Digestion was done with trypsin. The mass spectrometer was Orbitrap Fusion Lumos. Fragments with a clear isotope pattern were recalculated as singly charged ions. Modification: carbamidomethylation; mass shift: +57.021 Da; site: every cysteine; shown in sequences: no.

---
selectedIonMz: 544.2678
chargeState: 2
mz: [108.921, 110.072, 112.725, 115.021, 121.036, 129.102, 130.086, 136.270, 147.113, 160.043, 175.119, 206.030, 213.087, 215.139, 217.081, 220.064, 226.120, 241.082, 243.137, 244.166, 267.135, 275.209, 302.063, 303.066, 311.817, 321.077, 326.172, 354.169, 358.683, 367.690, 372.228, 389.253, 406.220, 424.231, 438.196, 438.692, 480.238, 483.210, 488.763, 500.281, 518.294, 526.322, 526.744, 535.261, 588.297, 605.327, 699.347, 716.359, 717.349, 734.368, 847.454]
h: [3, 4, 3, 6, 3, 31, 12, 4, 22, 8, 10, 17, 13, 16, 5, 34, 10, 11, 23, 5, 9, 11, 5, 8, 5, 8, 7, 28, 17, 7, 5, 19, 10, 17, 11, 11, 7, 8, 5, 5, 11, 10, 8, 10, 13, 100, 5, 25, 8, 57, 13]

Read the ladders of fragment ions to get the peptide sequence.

The precursor at m/z 544.2678, charge 2+, has a neutral mass of 1086.521 Da.

y ions: C-terminus first, starting mass water plus a proton (19.018):
y1 147.113: +128.095 = K
y2 275.209: +128.096 = K
y3 389.253: +114.044 = N
y4 518.294: +129.041 = E
y5 605.327: +87.033 = S
y6 734.368: +129.041 = E
y7 847.454: +113.086 = L/I
From the last y ion to the whole peptide (MH+): 240.07 = an unresolved gap

In the b series, reading runs from the N-terminus and begins at a proton (1.007):
b 241.082: +240.075 = an unresolved gap
b 354.169: +113.087 = L/I
b 483.210: +129.041 = E

Result: [gap 240.075]LESENKK, incomplete where a mass is shown. L = Leu or Ile.

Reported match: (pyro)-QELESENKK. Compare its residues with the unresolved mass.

Gap 240.075 -> (pyro)-QE (240.075)
The peptide's calculated mass is 1086.519 Da.

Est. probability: 99%
Labelled peaks:
- y1-H2O, 129.102
- y1-NH3, 130.086
- y1, 147.113
- a2, 213.087
- int(EL-CO), 215.139
- int(ES), 217.081
- b2, 241.082
- int(EL), 243.137
- y2, 275.209
- a3, 326.172
- b3, 354.169
- y6-H2O^2, 358.683
- y6^2, 367.690
- y3-NH3, 372.228
- y3, 389.253
- y7^2, 424.231
- y8-NH3^2, 480.238
- b4, 483.210
- y4-H2O, 500.281
- y4, 518.294
- precursor-H2O^2, 535.261
- y5-NH3, 588.297
- y5, 605.327
- y6-H2O, 716.359
- y6-NH3, 717.349
- y6, 734.368
- y7, 847.454